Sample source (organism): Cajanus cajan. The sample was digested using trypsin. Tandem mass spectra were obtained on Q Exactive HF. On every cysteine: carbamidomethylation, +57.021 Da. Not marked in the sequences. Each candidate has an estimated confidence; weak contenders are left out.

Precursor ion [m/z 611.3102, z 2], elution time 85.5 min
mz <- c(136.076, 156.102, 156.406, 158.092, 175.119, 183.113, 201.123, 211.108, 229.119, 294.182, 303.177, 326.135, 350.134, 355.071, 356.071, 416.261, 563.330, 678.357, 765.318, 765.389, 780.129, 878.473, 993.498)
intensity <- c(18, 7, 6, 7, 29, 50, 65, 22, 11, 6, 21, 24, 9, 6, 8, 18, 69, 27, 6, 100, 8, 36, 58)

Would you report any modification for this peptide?
None.

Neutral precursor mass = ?
M = (m/z − 1.00728) × 2 = 1220.606 Da.

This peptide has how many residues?
Its length is 11 residues.

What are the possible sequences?
EVDLSDFIAGR, probability 99%

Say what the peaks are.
[(765.389, "y(7)"), (563.330, "y(5)"), (201.123, "a(2)"), (993.498, "y(9)"), (878.473, "y(8)"), (175.119, "y(1)"), (678.357, "y(6)"), (326.135, "b(3)-H2O"), (211.108, "b(2)-H2O"), (303.177, "y(3)"), (416.261, "y(4)"), (229.119, "b(2)"), (350.134, "int. SDF"), (158.092, "y(1)-NH3")]

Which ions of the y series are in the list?
y1, y3, y4, y5, y6, y7, y8 and y9.

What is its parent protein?
RAN GTPase-activating protein 2 (KK1_007750, A0A151U6Z3), residues 183 to 193; it is shared, with other genes numbering 1.

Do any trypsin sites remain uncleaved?
None were missed.